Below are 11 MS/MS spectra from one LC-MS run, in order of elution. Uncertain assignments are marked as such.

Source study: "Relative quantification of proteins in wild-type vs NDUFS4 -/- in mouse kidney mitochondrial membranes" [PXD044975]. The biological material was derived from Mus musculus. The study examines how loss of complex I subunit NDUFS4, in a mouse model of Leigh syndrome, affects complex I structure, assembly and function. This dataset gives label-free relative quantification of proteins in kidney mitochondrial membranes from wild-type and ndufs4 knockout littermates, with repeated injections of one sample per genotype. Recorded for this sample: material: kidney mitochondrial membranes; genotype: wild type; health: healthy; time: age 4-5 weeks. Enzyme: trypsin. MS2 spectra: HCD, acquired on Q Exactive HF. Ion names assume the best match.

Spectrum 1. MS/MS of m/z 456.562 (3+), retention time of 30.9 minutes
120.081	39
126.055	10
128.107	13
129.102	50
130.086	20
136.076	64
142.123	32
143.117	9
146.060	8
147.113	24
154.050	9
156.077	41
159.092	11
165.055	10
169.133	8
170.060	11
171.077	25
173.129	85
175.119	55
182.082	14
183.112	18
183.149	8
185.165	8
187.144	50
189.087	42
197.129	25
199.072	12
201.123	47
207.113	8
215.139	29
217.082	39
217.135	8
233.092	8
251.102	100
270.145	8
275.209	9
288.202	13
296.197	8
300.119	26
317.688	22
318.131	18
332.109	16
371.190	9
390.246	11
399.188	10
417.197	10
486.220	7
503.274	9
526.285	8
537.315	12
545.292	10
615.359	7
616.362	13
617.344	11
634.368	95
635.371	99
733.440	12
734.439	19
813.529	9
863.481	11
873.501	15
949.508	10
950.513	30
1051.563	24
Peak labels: 147.113 (y1 +K); 275.209 (y2 +K); 873.501 (y7); 545.292 (y9²⁺ +SE); 129.102 (y1-H2O); 130.086 (y1-NH3); 251.102 (a2); 136.076 (imm. Y)
Match: DYSEDLQEIKK [70%]

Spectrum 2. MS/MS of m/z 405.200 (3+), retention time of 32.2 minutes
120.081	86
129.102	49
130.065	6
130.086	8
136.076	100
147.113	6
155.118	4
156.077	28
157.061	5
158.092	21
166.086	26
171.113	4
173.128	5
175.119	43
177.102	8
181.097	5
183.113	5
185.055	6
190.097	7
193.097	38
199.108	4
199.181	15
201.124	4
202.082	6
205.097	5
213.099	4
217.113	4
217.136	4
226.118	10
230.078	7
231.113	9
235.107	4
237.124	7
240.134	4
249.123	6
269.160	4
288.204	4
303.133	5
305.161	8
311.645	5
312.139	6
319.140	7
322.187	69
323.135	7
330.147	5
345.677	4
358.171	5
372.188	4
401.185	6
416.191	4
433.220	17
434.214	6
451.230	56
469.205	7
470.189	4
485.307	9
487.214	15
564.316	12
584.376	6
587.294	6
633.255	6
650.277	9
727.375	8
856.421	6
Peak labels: 175.119 (y1 +R); 322.187 (y2 +F); 451.230 (y3 +E); 226.118 (y3²⁺); 564.316 (y4 +L); 727.375 (y5 +Y); 856.421 (y6 +E); 230.078 (b2 +NN[+0.9840]); 358.171 (b3 +K); 487.214 (b4 +E); 650.277 (b5 +Y); 158.092 (y1-NH3); 305.161 (y2-NH3); 433.220 (y3-H2O); 217.113 (y3-H2O²⁺); 469.205 (b4-H2O); 470.189 (b4-NH3); 235.107 (b4-H2O²⁺); 633.255 (b5-NH3); 202.082 (a2); 120.081 (imm. F); 136.076 (imm. Y)
Match: NN[+0.9840]KEYLEFR [70%]; else N[+0.9840]NKEYLEFR [30%]

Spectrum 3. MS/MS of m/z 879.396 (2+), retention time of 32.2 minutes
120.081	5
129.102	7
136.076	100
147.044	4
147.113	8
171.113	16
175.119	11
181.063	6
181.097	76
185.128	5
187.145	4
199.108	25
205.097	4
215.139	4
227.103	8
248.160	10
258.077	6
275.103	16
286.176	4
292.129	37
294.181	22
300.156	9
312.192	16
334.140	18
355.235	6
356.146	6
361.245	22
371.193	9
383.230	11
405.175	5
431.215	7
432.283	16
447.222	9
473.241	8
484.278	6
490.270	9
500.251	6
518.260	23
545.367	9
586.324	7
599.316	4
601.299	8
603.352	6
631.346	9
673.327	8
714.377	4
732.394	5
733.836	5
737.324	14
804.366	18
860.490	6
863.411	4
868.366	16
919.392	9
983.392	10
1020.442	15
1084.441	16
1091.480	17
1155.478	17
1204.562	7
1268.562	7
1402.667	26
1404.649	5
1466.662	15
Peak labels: 175.119 (y1 +R); 737.324 (y6); 868.366 (y7 +M); 983.392 (y8 +D); 1084.441 (y9 +T); 1155.478 (y10 +A); 1268.562 (y11 +L); 1466.662 (y13 +PT); 733.836 (y13²⁺); 292.129 (b2 +YQ); 673.327 (y6-CH4SO); 804.366 (y7-CH4SO); 919.392 (y8-CH4SO); 1020.442 (y9-CH4SO); 1091.480 (y10-CH4SO); 1204.562 (y11-CH4SO); 1402.667 (y13-CH4SO); 275.103 (b2-NH3); 286.176 (int(TLA)); 294.181 (int(PTL-H2O)); 312.192 (int(PTL)); 383.230 (int(PTLA)); 484.278 (int(PTLAT)); 136.076 (imm. Y)
Match: YQPTLATDMGTM[+15.9949]QER [98%]

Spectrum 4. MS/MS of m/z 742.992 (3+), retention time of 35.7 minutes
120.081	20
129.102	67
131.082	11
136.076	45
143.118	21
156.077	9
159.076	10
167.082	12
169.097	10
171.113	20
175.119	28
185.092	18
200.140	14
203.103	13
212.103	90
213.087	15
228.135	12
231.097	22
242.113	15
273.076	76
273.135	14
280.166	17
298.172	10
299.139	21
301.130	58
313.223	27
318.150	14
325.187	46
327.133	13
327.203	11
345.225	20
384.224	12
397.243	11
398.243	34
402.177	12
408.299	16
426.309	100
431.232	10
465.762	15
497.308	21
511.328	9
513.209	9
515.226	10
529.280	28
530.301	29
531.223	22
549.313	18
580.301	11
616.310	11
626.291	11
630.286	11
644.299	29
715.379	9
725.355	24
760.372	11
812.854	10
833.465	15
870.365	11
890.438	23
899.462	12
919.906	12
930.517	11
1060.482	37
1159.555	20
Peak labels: 175.119 (y1 +R); 549.313 (y4 +FVQ); 890.438 (y7 +PED); 812.854 (y13²⁺); 870.365 (y14²⁺ +D); 919.906 (y15²⁺ +V); 159.076 (b2 +AS); 242.113 (b3-H2O); 131.082 (a2); 120.081 (imm. F); 136.076 (imm. Y)
Match: ASTEVDGEHYM[+15.9949]TPEDFVQR [90%]

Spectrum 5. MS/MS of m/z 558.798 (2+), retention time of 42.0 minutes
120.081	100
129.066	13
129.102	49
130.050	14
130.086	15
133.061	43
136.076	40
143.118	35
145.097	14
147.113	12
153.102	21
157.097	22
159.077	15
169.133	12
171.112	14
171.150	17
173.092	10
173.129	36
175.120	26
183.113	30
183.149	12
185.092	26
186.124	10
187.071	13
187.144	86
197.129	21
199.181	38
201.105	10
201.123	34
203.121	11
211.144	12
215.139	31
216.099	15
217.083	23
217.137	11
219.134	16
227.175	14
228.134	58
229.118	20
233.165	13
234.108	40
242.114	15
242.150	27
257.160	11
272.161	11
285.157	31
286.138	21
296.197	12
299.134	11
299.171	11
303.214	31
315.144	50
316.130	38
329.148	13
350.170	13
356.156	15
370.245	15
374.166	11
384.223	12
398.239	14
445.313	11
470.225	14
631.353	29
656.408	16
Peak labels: 133.061 (y1 +N); 234.108 (y2 +T); 129.066 (b2 +GA); 228.134 (b3 +V); 384.223 (b5 +VG); 216.099 (y2-H2O); 217.083 (y2-NH3); 374.166 (y4-H2O)
Match: GAVVGIDLGTTN [80%]

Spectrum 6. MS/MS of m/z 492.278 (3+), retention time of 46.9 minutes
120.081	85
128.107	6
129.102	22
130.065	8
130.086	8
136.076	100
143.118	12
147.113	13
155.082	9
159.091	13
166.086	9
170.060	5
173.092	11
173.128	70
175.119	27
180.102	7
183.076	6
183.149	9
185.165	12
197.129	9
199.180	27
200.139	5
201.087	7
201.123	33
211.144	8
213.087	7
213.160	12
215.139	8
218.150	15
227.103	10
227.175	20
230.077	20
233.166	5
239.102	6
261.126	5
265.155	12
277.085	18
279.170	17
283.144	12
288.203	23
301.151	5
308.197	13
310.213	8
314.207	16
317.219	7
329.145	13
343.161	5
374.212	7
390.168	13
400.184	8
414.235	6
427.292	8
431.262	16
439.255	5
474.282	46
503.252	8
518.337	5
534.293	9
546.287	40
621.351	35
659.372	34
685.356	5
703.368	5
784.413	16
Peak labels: 147.113 (y1 +K); 218.150 (y2 +A); 317.219 (y3 +V); 431.262 (y4 +N); 546.287 (y5 +N[+0.9840]); 659.372 (y6 +I); 201.123 (b2 +TV); 314.207 (b3 +L); 427.292 (b4 +I); 703.368 (b6 +M[+15.9949]E); 129.102 (y1-H2O); 130.086 (y1-NH3); 200.139 (y2-H2O); 414.235 (y4-NH3); 685.356 (b6-H2O); 173.128 (a2); 329.145 (int(N[+0.9840]NV)); 343.161 (int(IN[+0.9840]N)); 374.212 (int(LIM[+15.9949])); 390.168 (int(IM[+15.9949]E)); 400.184 (int(N[+0.9840]NVA)); 503.252 (int(LIM[+15.9949]E))
Match: TVLIM[+15.9949]ELIN[+0.9840]NVAK [98%]

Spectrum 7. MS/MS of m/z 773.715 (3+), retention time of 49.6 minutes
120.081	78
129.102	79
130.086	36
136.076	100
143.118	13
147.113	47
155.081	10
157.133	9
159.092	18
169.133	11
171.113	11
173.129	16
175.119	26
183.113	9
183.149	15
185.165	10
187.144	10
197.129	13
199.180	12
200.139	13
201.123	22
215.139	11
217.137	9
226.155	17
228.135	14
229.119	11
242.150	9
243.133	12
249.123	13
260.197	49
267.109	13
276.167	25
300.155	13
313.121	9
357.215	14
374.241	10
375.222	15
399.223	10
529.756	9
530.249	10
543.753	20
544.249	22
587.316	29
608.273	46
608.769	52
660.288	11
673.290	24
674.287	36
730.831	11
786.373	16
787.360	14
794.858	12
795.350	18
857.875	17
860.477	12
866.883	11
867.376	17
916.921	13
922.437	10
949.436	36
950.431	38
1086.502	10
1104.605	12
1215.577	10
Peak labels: 147.113 (y1 +K); 260.197 (y2 +L); 375.222 (y3 +N[+0.9840]); 860.477 (y8); 1104.605 (y10 +MI); 673.290 (b6); 786.373 (b7 +L); 949.436 (b8 +Y); 1086.502 (b9 +H); 543.753 (b9²⁺); 608.273 (b10²⁺ +E); 794.858 (b13²⁺ +MIE); 866.883 (b15²⁺ +SG); 129.102 (y1-H2O); 130.086 (y1-NH3); 357.215 (y7-H2O²⁺); 857.875 (b15-H2O²⁺); 136.076 (imm. Y); 608.769 (b10²⁺ M+1); 950.431 (b8 M+1)
Match: TREGNDLYHEMIESGVIN[+0.9840]LK [35%]

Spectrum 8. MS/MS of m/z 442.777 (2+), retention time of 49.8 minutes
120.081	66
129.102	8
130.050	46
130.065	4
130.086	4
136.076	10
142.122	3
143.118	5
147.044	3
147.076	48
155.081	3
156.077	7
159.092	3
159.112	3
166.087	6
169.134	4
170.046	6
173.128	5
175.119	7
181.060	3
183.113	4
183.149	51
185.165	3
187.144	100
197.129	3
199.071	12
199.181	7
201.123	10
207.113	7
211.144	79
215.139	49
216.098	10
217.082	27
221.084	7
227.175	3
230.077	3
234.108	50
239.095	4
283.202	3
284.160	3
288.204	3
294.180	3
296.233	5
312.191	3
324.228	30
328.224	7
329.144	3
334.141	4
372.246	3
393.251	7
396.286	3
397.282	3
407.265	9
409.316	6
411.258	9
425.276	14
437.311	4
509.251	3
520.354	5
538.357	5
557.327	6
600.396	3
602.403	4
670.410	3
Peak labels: 147.076 (y1 +Q); 234.108 (y2 +S); 557.327 (y5 +PLI); 670.410 (y6 +I); 215.139 (b2 +TI); 328.224 (b3 +I); 425.276 (b4 +P); 538.357 (b5 +L); 130.050 (y1-NH3); 216.098 (y2-H2O); 217.082 (y2-NH3); 197.129 (b2-H2O); 407.265 (b4-H2O); 520.354 (b5-H2O); 187.144 (a2); 397.282 (a4); 173.128 (int(IS-CO)); 183.113 (int(IS-H2O)); 183.149 (int(IP-CO)); 199.181 (int(II-CO)); 201.123 (int(IS)); 211.144 (int(IP)); 227.175 (int(II)); 324.228 (int(IIP)); 411.258 (int(PLIS)); 437.311 (int(IIPL))
Match: TIIPLISQ [99%]

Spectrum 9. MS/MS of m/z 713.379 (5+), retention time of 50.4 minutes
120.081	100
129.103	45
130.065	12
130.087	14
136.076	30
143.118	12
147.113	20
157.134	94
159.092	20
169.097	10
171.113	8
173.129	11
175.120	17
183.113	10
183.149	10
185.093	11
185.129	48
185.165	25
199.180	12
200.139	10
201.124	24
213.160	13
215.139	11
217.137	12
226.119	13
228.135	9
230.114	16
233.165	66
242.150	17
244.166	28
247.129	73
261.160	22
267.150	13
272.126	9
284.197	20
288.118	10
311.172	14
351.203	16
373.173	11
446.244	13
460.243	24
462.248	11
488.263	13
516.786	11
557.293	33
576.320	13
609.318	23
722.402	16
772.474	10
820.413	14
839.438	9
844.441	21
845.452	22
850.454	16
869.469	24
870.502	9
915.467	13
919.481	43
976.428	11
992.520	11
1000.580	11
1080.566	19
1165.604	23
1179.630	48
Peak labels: 147.113 (y1 +K); 244.166 (y2 +P); 845.452 (y7); 992.520 (y8 +F); 850.454 (y23³⁺); 272.126 (b3 +GDV); 373.173 (b4 +T); 129.103 (y1-H2O); 130.087 (y1-NH3); 919.481 (b19-NH3²⁺); 284.197 (int(VAL)); 120.081 (imm. F); 159.092 (imm. W)
Match: GDVTTQVALQPALKFNGGGHINHTIFWTNLSPK selected as M+1 [55%]

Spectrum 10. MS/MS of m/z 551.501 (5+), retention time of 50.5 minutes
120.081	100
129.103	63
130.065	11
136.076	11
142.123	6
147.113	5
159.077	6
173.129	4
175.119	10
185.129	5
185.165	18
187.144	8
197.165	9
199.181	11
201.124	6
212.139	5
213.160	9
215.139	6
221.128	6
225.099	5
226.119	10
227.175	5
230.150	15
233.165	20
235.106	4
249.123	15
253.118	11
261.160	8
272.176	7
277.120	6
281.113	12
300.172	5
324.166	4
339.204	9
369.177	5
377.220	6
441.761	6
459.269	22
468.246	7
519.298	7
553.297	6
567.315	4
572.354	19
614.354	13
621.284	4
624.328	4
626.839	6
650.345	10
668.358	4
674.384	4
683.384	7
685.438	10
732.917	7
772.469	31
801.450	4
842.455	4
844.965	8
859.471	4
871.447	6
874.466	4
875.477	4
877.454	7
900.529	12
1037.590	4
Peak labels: 175.119 (y1 +R); 459.269 (y4 +GNI); 572.354 (y5 +L); 685.438 (y6 +L); 772.469 (y7 +S); 900.529 (y8 +Q); 1037.590 (y9 +H); 519.298 (y9²⁺); 626.839 (y11²⁺ +SQ); 683.384 (y12²⁺ +I); 732.917 (y13²⁺ +V); 801.450 (y14²⁺ +H); 844.965 (y15²⁺ +S); 215.139 (b2 +IT); 441.761 (y8-H2O²⁺); 674.384 (y12-H2O²⁺); 187.144 (a2); 173.129 (int(LS-CO)); 185.165 (int(VI-CO)); 199.181 (int(LL-CO)); 201.124 (int(LS)); 212.139 (int(TK-H2O)); 213.160 (int(VI)); 225.099 (int(SH)); 227.175 (int(LL)); 230.150 (int(TK)); 233.165 (int(FL-CO)); 249.123 (int(FE-CO)); 261.160 (int(FL)); 277.120 (int(FE)); 324.166 (int(SHV)); 377.220 (int(TKF)); 120.081 (imm. F)
Match: ITKFEN[+0.9840]AFLSHVISQHQSLLGNIR [80%]

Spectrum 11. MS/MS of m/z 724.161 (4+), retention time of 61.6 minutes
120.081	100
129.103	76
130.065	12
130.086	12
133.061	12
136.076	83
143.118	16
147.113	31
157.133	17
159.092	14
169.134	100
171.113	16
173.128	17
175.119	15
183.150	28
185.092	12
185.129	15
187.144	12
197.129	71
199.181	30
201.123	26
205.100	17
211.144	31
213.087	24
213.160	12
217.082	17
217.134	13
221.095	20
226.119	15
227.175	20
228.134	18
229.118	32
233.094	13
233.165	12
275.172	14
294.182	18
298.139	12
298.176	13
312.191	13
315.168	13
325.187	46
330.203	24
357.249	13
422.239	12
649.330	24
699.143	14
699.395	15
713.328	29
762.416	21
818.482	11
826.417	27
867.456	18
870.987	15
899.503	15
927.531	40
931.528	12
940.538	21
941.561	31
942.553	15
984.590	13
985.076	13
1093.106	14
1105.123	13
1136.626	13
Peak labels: 147.113 (y1 +K); 275.172 (y3 +GA); 713.328 (y7); 826.417 (y8 +I); 867.456 (y16²⁺); 1093.106 (y20²⁺); 1136.626 (y21²⁺ +S); 931.528 (y26³⁺); 197.129 (b2 +VP); 294.182 (b3 +P); 129.103 (y1-H2O); 130.086 (y1-NH3); 201.123 (y2-NH3); 649.330 (y7-CH4SO); 762.416 (y8-CH4SO); 169.134 (a2); 298.176 (int(SPL)); 315.168 (int(QVS)); 325.187 (int(PVQ)); 422.239 (int(PPVQ)); 120.081 (imm. F); 136.076 (imm. Y)
Match: VPPVQVSPLIKFGRYSALIIGM[+15.9949]AYGAK selected as M+2 [90%]